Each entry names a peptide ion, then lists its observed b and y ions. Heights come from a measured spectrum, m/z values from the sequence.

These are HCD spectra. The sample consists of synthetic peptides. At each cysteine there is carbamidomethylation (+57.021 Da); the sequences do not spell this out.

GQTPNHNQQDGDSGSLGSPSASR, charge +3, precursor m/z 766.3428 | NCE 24
175.119 / 1% (y1)
186.087 / 10% (b2)
259.140 / 5% (y5^2)
262.151 / 2% (y2)
287.135 / 8% (b3)
302.656 / 2% (y6^2)
333.188 / 1% (y3)
384.188 / 1% (b4)
387.709 / 2% (y8^2)
420.220 / 2% (y4)
431.225 / 1% (y9^2)
439.199 / 1% (b8^2)
459.736 / 1% (y10^2)
498.231 / 1% (b5)
503.228 / 2% (b9^2)
517.273 / 35% (y5)
560.742 / 4% (b10^2)
589.253 / 1% (b11^2)
604.305 / 19% (y6)
635.290 / 2% (b6)
646.766 / 11% (b12^2)
661.326 / 100% (y7)
690.282 / 11% (b13^2)
710.819 / 1% (y15^2)
718.793 / 7% (b14^2)
749.333 / 4% (b7)
762.309 / 15% (b15^2)
774.410 / 27% (y8)
818.851 / 11% (b16^2)
831.869 / 1% (y17^2)
847.362 / 5% (b17^2)
861.442 / 14% (y9)
877.391 / 5% (b8)
890.878 / 6% (b18^2)
918.464 / 19% (y10)
1005.496 / 11% (y11)
1005.947 / 16% (y20^2)
1056.470 / 9% (y21^2)
1120.477 / 4% (b10)
1120.500 / 4% (y22^2)
1177.544 / 5% (y13)
1292.525 / 7% (b12)
1379.557 / 2% (b13)
1436.578 / 1% (b14)
1523.611 / 1% (b15)
1780.748 / 1% (b18)

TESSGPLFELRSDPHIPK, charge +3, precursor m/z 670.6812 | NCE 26
147.113 / 2% (y1)
231.098 / 51% (b2)
244.166 / 25% (y2)
318.130 / 6% (b3)
357.250 / 2% (y3)
462.183 / 1% (b5)
531.806 / 2% (y9^2)
591.361 / 30% (y5)
596.328 / 2% (y10^2)
609.312 / 1% (b11^2)
669.862 / 3% (y11^2)
710.341 / 1% (b13^2)
726.404 / 1% (y12^2)
774.930 / 11% (y13^2)
803.441 / 16% (y14^2)
827.397 / 4% (b15^2)
846.957 / 17% (y15^2)
883.939 / 4% (b16^2)
890.473 / 100% (y16^2)
948.431 / 2% (b9)
954.994 / 3% (y17^2)

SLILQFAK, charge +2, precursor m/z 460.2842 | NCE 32
147.113 / 11% (y1)
201.123 / 61% (b2)
218.150 / 14% (y2)
303.684 / 1% (y5^2)
314.207 / 9% (b3)
360.226 / 2% (y6^2)
365.218 / 45% (y3)
493.277 / 31% (y4)
606.361 / 90% (y5)
702.419 / 2% (b6)
719.445 / 100% (y6)
832.529 / 2% (y7)

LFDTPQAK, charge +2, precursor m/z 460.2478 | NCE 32
147.113 / 4% (y1)
218.150 / 13% (y2)
261.160 / 14% (b2)
346.208 / 6% (y3)
376.187 / 4% (b3)
403.706 / 1% (y7^2)
443.261 / 100% (y4)
477.234 / 1% (b4)
544.309 / 50% (y5)
659.336 / 99% (y6)
806.404 / 52% (y7)

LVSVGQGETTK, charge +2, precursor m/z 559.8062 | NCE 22
147.113 / 2% (y1)
213.160 / 79% (b2)
248.160 / 2% (y2)
300.192 / 16% (b3)
349.208 / 3% (y3)
399.260 / 4% (b4)
410.214 / 1% (y8^2)
453.730 / 28% (y9^2)
456.282 / 2% (b5)
478.251 / 1% (y4)
503.264 / 8% (y10^2)
535.272 / 10% (y5)
584.340 / 2% (b6)
663.331 / 6% (y6)
720.352 / 46% (y7)
770.404 / 1% (b8)
819.421 / 13% (y8)
871.452 / 1% (b9)
906.453 / 100% (y9)
1005.521 / 3% (y10)

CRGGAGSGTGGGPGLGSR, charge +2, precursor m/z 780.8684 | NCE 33
175.119 / 51% (y1)
317.139 / 38% (b2)
565.244 / 25% (b14^2)
586.331 / 25% (y6)
700.374 / 20% (y8)
757.395 / 49% (y9)
804.342 / 20% (b9)
915.464 / 58% (y11)
918.385 / 17% (b11)
975.406 / 58% (b12)
1059.518 / 59% (y13)
1244.598 / 100% (y16)

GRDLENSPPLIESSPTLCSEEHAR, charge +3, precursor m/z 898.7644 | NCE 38
175.119 / 21% (y1)
214.130 / 4% (b2)
246.156 / 15% (y2)
286.145 / 4% (b5^2)
329.157 / 10% (b3)
343.167 / 1% (b6^2)
364.670 / 1% (y6^2)
383.215 / 47% (y3)
386.683 / 13% (b7^2)
435.209 / 28% (b8^2)
442.241 / 8% (b4)
444.685 / 8% (y7^2)
483.736 / 41% (b9^2)
501.227 / 6% (y8^2)
512.258 / 31% (y4)
540.278 / 14% (b10^2)
551.751 / 4% (y9^2)
571.283 / 26% (b5)
596.820 / 6% (b11^2)
600.277 / 19% (y10^2)
641.300 / 13% (y5)
643.793 / 2% (y11^2)
661.341 / 4% (b12^2)
685.326 / 26% (b6)
728.332 / 41% (y6)
772.358 / 81% (b7)
869.411 / 5% (b8)
888.363 / 66% (y7)
961.967 / 1% (y17^2)
966.464 / 3% (b9)
1001.447 / 30% (y8)
1062.505 / 3% (y19^2)
1079.548 / 68% (b10)
1102.495 / 29% (y9)
1156.539 / 2% (b21^2)
1192.632 / 12% (b11)
1199.547 / 100% (y10)
1286.579 / 22% (y11)
1321.675 / 11% (b12)
1373.611 / 28% (y12)
1408.707 / 3% (b13)
1495.739 / 5% (b14)
1502.654 / 21% (y13)
1615.738 / 6% (y14)
1728.822 / 2% (y15)
1825.875 / 2% (y16)

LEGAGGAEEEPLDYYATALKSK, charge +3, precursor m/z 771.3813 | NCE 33
147.113 / 39% (y1)
234.145 / 19% (y2)
243.134 / 57% (b2)
300.155 / 44% (b3)
362.240 / 22% (y3)
475.324 / 25% (y4)
546.361 / 20% (y5)
647.409 / 21% (y6)
685.372 / 85% (y12^2)
718.446 / 53% (y7)
878.936 / 21% (y15^2)
881.509 / 40% (y8)
914.454 / 17% (y16^2)
943.400 / 19% (b10)
971.476 / 71% (y18^2)
1006.994 / 19% (y19^2)
1035.505 / 89% (y20^2)
1044.572 / 21% (y9)
1100.026 / 18% (y21^2)
1159.599 / 38% (y10)
1369.736 / 100% (y12)

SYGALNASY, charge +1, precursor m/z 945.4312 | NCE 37
182.081 / 10% (y1)
251.103 / 37% (b2)
269.113 / 10% (y2)
308.124 / 100% (b3)
379.161 / 15% (b4)
492.245 / 3% (b5)

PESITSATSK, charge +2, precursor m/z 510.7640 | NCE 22
147.113 / 5% (y1)
227.103 / 89% (b2)
234.145 / 4% (y2)
314.135 / 16% (b3)
335.193 / 5% (y3)
406.230 / 4% (y4)
427.219 / 11% (b4)
493.262 / 9% (y5)
528.266 / 6% (b5)
594.309 / 34% (y6)
686.336 / 3% (b7)
707.393 / 10% (y7)
794.425 / 100% (y8)
923.468 / 24% (y9)

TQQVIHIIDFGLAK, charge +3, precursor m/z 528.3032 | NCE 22
147.113 / 3% (y1)
230.114 / 39% (b2)
354.195 / 6% (b6^2)
358.172 / 5% (b3)
410.737 / 3% (b7^2)
457.241 / 4% (b4)
507.293 / 8% (y9^2)
535.324 / 9% (y5)
563.835 / 11% (y10^2)
613.369 / 20% (y11^2)
650.351 / 6% (y6)
677.398 / 100% (y12^2)
707.383 / 3% (b6)
741.427 / 9% (y13^2)
763.435 / 11% (y7)
820.468 / 2% (b7)
876.519 / 5% (y8)

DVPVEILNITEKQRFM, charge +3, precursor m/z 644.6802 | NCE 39
150.058 / 6% (y1)
215.103 / 17% (b2)
297.127 / 5% (y2)
312.155 / 4% (b3)
355.194 / 5% (y5^2)
453.228 / 17% (y3)
526.781 / 8% (y8^2)
581.286 / 31% (y4)
583.803 / 20% (y9^2)
640.345 / 40% (y10^2)
696.887 / 20% (y11^2)
709.381 / 41% (y5)
761.408 / 45% (y12^2)
810.943 / 27% (y13^2)
838.424 / 46% (y6)
859.469 / 8% (y14^2)
939.472 / 100% (y7)
1052.556 / 28% (y8)
1166.599 / 48% (y9)
1279.683 / 25% (y10)
1392.767 / 6% (y11)
1521.809 / 4% (y12)